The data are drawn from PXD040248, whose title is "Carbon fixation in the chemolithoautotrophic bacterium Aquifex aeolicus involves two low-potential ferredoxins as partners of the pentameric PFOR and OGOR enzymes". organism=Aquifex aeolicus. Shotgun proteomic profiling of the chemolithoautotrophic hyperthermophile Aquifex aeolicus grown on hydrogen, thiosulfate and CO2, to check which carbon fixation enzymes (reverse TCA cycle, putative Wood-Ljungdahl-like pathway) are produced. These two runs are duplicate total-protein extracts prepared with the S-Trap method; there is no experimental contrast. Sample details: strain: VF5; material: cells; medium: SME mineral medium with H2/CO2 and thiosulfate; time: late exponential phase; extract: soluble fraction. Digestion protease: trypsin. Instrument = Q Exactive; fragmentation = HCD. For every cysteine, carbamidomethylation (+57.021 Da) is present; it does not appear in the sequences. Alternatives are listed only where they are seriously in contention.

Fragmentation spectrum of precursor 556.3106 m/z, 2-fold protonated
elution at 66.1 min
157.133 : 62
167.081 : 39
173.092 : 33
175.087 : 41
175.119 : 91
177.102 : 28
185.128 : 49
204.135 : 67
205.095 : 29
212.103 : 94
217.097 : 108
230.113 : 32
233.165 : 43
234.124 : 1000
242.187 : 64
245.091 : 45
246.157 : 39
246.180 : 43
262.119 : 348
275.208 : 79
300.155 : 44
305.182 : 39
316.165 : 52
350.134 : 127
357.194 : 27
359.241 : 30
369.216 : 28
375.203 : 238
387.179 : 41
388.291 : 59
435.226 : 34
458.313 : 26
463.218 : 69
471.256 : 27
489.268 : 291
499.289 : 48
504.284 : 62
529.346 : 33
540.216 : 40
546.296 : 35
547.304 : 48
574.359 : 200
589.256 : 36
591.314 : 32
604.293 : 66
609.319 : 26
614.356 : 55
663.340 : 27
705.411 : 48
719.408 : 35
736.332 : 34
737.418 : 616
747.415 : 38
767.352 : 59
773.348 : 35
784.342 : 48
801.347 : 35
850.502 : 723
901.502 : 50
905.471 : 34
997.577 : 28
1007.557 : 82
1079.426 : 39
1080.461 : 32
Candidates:
* NFLYGELKK | very strong, 99%
Mods: none
Formula: C53H82N12O14
Explained intensity: 63%
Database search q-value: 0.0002
From protein: Aminotransferase (AspC family) (aspC3, O66737)
Position in protein: 284-292
Residues the ladder does not order: G5-E6
Annotated peaks:
| m/z | ion |
|---|---|
| 234.124 | a2 |
| 242.187 | int LK |
| 245.091 | b2-NH3 |
| 262.119 | b2 |
| 275.208 | y2 |
| 300.155 | int GEL |
| 350.134 | int YGE |
| 357.194 | b3-H2O |
| 369.216 | y6++ |
| 375.203 | b3 |
| 388.291 | y3 |
| 463.218 | int LYGE |
| 499.289 | y8++ |
| 547.304 | parent-H2O++ |
| 574.359 | y5 |
| 719.408 | y6-H2O |
| 737.418 | y6 |
| 850.502 | y7 |
| 997.577 | y8 |